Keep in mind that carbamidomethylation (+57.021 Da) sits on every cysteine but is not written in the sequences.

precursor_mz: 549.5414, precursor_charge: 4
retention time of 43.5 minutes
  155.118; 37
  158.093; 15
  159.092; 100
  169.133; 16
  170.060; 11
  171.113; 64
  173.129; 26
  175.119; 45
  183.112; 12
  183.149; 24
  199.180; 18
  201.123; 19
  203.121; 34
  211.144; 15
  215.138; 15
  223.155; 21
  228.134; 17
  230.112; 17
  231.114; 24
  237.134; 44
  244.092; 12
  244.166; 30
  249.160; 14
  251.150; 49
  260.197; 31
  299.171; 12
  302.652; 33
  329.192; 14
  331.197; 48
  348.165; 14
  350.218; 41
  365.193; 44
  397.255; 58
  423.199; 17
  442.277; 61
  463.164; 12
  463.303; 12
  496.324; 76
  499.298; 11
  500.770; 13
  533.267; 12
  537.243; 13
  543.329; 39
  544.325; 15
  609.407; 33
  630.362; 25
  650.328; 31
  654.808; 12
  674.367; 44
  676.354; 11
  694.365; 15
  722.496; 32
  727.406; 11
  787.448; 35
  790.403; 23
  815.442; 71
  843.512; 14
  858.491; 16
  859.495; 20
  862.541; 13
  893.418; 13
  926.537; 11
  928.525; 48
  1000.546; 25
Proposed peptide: LNHLGDWGTQFGM(+15.99)LIVHLK
Confidence in the match: confident
Monoisotopic mass: 2194.1357 Da
Intensity explained: 30%
Bonds covered: 9 of 18
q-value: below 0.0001
Organism: Echinococcus multilocularis
Peak labels: 159.092 -> immonium W | 496.324 -> y4+ | 397.255 -> y3+ | 365.193 -> b3+ | 350.218 -> internal IVH | 609.407 -> y5+ | 722.496 -> y6+ | 260.197 -> y2+ | 650.328 -> b6+ | 228.134 -> b2+ | 423.199 -> internal HLGD | 348.165 -> b3-NH3+ | 893.418 -> b8+ | 463.303 -> internal LIVH | 654.808 -> b12-H2O++

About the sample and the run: Organism of origin: Echinococcus multilocularis. Experimental condition: material: metacestode vesicle tissue; method: nanoLC C18, Q Exactive, data-dependent label-free. Proteins were digested with trypsin. The method of fragmentation was HCD.